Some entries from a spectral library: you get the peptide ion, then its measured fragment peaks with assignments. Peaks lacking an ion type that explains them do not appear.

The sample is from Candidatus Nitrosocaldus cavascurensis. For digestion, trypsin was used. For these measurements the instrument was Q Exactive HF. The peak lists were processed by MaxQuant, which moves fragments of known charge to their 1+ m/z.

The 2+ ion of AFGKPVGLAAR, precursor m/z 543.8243
(84.081,7) [imm K-NH3] / (86.097,10) [imm L/I] / (120.081,8) [imm F] / (175.119,12) [y1] / (191.118,9) [a2] / (219.112,4) [b2] / (333.191,3) [FGK internal] / (342.213,5) [y7++] / (406.260,3) [y8++] / (487.298,4) [y5]
(586.366,4) [y6] / (683.418,100) [y7] / (868.536,10) [y9] / (1015.602,5) [y10] / (1086.639,15) [precursor]
Estimated probability: 99%

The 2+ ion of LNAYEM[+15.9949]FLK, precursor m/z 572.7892
(84.045,7) [imm E-H2O] / (84.081,3) [imm K-NH3] / (86.097,100) [imm L/I] / (102.055,2) [imm E] / (120.081,3) [imm F] / (129.102,5) [y1-H2O] / (130.086,5) [y1-NH3] / (136.076,7) [imm Y] / (147.113,12) [y1] / (200.139,3) [a2]
(211.108,6) [b2-NH3] / (228.134,13) [b2] / (299.171,3) [b3] / (407.264,3) [y3] / (490.301,2) [y4-CH4SO] / (554.299,3) [y4] / (619.346,4) [y5-CH4SO] / (683.342,9) [y5] / (782.408,4) [y6-CH4SO] / (846.404,5) [y6]
(853.446,9) [y7-CH4SO] / (967.486,4) [y8-CH4SO] / (1014.463,2) [y8-NH3] / (1031.485,4) [y8]
Estimated probability: 99%